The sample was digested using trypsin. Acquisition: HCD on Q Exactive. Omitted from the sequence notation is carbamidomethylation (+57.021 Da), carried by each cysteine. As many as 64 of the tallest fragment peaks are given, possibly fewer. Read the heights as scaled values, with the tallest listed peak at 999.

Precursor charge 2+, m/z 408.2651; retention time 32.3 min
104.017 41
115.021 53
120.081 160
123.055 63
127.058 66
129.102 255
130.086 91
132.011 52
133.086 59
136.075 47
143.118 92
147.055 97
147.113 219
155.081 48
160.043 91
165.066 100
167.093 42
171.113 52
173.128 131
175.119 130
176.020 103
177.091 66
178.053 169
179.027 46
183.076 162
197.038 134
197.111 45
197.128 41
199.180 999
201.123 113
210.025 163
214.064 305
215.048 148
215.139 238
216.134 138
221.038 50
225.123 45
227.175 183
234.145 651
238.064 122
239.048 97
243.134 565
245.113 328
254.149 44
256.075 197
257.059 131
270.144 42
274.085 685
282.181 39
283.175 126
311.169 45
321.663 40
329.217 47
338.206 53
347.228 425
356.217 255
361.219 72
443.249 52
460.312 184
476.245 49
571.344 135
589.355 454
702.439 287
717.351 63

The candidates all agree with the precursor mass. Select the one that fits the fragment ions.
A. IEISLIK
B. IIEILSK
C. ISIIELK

Choice B, IIEILSK. Matched b and y ions by option: 6 for A, 8 for B and 3 for C.

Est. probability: 0.99
Peak identities:
129.102 y1-H2O
130.086 y1-NH3
147.113 y1
173.128 internal LS-CO
199.180 a2
201.123 internal LS
215.139 internal IE-CO
216.134 y2-H2O
225.123 internal IE-H2O
227.175 b2
234.145 y2
243.134 internal IE
329.217 y3-H2O
338.206 b3-H2O
347.228 y3
356.217 b3
443.249 internal EILS
460.312 y4
571.344 y5-H2O
589.355 y5
702.439 y6